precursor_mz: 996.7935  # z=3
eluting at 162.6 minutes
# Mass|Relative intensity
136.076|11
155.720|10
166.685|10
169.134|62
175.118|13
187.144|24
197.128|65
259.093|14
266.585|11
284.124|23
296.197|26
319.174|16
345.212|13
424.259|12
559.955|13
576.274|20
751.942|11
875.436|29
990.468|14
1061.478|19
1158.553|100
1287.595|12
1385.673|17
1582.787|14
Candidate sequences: {"EEMDNAGSLEISMPVVQPADLWQESGR": "90%"}
PTMs: none
Elemental formula: C126H198N34O46S2
Monoisotopic mass: 2987.3641 Da
Error: -1.8 ppm
Intensity explained: 49%
Bond coverage: 8 of 26
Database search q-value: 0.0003
Neutral mass: 2987.359 Da
Order not shown by the fragments: M3-V15, V16-Q17, P18-A19, L21-W22, Q23-E24, S25-G26
Ions assigned: y10+ 1158.553; y7+ 875.436; internal PVV 296.197; internal PAD 284.124; y5+ 576.274; y12+ 1385.673; y3+ 319.174; y8+ 990.468; b2+ 259.093; y1+ 175.118

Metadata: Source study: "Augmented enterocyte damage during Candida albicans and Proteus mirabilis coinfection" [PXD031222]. Species in the dataset: Candida albicans and Proteus mirabilis HI4320. Experimental condition: strain: HI4320; medium: KBM cell culture medium; treatment: none (unconditioned medium); time: 5 h. Enzymatic digestion was performed using trypsin. The spectra were recorded on Q Exactive HF.